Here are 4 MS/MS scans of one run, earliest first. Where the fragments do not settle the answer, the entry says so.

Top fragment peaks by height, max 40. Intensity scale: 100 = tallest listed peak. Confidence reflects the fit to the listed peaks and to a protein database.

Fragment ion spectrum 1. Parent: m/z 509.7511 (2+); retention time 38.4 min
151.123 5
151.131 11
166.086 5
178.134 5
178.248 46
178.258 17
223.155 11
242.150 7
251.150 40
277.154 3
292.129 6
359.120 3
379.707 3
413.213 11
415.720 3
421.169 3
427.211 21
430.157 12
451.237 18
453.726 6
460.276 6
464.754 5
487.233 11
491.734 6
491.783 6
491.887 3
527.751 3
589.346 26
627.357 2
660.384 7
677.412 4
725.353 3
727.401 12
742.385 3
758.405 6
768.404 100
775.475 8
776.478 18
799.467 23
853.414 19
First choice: AGDDAPRAVF (70%); other (30%)
Interpreted peaks: 166.09 = y1 | 359.12 = b4 | 427.21 = b9(2+) | 430.16 = b5 | 589.35 = y5 | 660.38 = y6 | 853.41 = b9

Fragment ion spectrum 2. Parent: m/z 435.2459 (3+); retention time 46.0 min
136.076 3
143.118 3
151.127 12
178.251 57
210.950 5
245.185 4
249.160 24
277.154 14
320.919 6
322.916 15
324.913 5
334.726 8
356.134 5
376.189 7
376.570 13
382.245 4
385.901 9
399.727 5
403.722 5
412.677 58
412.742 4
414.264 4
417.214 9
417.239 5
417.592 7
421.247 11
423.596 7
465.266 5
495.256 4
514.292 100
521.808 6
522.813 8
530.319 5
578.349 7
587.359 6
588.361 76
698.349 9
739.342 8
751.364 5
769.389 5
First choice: unassigned

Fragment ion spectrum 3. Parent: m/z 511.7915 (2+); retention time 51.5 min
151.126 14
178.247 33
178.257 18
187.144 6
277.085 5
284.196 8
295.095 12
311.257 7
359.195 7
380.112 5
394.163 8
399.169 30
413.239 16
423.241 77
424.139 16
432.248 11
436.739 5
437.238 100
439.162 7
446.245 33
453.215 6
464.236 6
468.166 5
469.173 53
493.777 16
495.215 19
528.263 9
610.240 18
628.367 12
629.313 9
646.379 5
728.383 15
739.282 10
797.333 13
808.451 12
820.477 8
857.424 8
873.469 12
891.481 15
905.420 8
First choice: unidentified

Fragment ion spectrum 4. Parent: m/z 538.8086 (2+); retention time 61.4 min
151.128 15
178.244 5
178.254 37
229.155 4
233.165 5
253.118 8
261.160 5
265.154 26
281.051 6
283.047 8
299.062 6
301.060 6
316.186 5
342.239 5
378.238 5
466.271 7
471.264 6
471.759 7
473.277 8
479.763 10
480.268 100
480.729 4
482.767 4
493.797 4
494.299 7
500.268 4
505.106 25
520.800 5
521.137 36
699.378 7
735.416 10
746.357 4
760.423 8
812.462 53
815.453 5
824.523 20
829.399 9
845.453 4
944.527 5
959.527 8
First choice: RLSDQVLFV (60%); other (40%)
Interpreted peaks: 233.17 = int LF-CO | 261.16 = int LF | 265.15 = y2 | 378.24 = y3 | 471.26 = b8-H2O(2+) | 471.76 = b8-NH3(2+) | 480.27 = b8(2+) | 699.38 = b6 | 812.46 = b7 | 959.53 = b8

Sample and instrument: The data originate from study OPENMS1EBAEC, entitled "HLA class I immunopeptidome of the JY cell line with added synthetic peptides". Material from Homo sapiens was analysed. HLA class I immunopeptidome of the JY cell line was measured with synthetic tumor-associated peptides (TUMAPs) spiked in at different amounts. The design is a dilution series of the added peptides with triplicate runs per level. Experimental condition: strain: JY cell line. The spectra come from peptides that were not subjected to protease digestion. Fragmented using CID.